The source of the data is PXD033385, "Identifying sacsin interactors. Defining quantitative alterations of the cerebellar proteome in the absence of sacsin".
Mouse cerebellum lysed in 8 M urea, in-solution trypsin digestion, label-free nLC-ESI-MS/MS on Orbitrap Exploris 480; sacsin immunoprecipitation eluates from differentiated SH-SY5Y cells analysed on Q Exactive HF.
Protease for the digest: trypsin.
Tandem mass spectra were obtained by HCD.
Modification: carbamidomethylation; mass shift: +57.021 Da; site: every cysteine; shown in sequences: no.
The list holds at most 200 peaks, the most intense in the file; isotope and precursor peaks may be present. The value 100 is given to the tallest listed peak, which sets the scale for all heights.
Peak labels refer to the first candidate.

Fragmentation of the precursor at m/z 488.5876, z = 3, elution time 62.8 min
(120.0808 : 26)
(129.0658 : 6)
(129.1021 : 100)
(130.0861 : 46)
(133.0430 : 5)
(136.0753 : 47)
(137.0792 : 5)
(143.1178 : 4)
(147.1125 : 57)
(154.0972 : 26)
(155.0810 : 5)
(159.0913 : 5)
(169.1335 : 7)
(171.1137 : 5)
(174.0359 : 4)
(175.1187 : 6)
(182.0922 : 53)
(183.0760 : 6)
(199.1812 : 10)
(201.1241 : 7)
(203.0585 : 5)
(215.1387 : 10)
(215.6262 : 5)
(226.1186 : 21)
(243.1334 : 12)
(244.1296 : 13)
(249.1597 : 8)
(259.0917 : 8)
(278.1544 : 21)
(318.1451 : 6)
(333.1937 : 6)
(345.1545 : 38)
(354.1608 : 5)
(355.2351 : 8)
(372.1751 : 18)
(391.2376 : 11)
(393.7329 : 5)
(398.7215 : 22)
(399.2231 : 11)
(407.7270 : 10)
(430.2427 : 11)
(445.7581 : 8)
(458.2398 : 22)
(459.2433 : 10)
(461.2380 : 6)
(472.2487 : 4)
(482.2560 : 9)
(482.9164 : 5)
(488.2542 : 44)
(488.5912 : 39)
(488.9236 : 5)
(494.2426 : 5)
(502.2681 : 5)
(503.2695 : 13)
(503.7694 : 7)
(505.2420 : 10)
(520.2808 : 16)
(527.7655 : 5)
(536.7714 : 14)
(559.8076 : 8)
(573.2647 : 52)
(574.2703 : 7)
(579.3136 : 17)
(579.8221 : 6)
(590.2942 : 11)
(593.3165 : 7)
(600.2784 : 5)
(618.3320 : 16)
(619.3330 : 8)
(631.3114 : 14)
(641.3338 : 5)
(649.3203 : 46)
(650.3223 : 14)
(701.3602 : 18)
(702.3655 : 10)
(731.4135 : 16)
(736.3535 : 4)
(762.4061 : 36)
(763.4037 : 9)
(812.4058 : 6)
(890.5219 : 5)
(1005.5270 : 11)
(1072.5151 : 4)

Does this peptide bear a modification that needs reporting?
Yes (cyclisation to pyroglutamate on the N-terminus).

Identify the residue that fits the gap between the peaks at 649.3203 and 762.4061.
Gap of 113.0858 observed, consistent with residue mass 113.0841 for leucine or isoleucine (L/I).

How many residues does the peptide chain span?
Number of residues: 12.

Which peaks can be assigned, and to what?
147.11 y1 +K
278.15 y2 +M
391.24 y3 +L
520.28 y4 +E
649.32 y5 +E
762.41 y6 +L
445.76 y7(2+) +K
1005.53 y8 +D
503.27 y8(2+)
559.81 y9(2+) +I
641.33 y10(2+) +Y
183.08 b2 +[Gln->pyro-Glu]-QA
129.10 y1-H2O
130.09 y1-NH3
502.27 y4-H2O
631.31 y5-H2O
155.08 a2
318.15 a3
482.92 precursor-NH3(3+)
372.18 internal LEE
136.08 Y immonium
137.08 Y immonium isotope
503.77 y8(2+) isotope
650.32 y5 isotope
763.40 y6 isotope

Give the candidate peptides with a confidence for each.
1. [Gln->pyro-Glu]-QAYIDKLEELMK: 99%

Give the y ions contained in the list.
y1, y2, y3, y4, y5, y6, y7, y8, y9 and y10.

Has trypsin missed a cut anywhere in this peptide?
n = 1; after K6.

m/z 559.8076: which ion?
The ion y9(2+) accounts for m/z 559.8076: the last 9 residues (IDKLEELMK), charge 2+.

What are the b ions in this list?
b2.